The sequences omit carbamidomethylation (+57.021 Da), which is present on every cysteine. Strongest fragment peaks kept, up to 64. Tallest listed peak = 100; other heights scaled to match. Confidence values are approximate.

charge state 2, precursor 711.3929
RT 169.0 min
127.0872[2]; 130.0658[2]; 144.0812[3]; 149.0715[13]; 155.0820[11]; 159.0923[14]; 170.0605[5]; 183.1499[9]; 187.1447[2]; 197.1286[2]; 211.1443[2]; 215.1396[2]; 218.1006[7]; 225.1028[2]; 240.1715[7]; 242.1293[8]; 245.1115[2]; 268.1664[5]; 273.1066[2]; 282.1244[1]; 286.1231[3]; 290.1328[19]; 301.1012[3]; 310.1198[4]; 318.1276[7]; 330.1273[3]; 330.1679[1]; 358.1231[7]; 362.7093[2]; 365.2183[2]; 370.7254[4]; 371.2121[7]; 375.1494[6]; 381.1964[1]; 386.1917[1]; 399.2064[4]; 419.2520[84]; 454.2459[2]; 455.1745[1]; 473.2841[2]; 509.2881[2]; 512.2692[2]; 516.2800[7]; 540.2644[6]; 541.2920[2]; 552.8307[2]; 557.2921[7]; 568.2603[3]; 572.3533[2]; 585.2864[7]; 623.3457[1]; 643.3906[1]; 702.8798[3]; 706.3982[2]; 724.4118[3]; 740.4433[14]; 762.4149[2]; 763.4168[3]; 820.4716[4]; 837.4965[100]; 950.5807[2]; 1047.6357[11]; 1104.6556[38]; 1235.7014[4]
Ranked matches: {"WMGPIPPAVNARL": "99%"}
Formula: C66H104N18O15S; Error: +4.4 ppm; Cleavages seen: 9 of 12; Protein match: Glutathione S-transferase kappa 1 (GSTK1, Q9Y2Q3); Location: 214-226
Identified fragments: y8+ 837.4965; y8++ 419.2520; y11+ 1104.6556; a2+ 290.1328; y7+ 740.4433; imm. W 159.0923; internal GP 155.0820; y10+ 1047.6357; internal PI-CO 183.1499; b5+ 585.2864; b2+ 318.1276; a5+ 557.2921; b3+ 375.1494; internal GPI 268.1664; internal MGPI 399.2064; y12+ 1235.7014; y8-NH3+ 820.4716; y7++ 370.7254; prec-NH3++ 702.8798; internal MGP 286.1231; internal PI 211.1443; y9+ 950.5807; internal GP-CO 127.0872; y4+ 473.2841; y5+ 572.3533; y11++ 552.8307; internal GPIP 365.2183; y6+ 643.3906

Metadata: Origin (species): Homo sapiens. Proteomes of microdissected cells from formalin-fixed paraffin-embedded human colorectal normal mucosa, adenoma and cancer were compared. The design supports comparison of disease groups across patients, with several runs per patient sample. Conditions of this sample: material: colorectal tissue, microdissected cells (FFPE); clinical group: cancer. MS2 fragmentation method: HCD.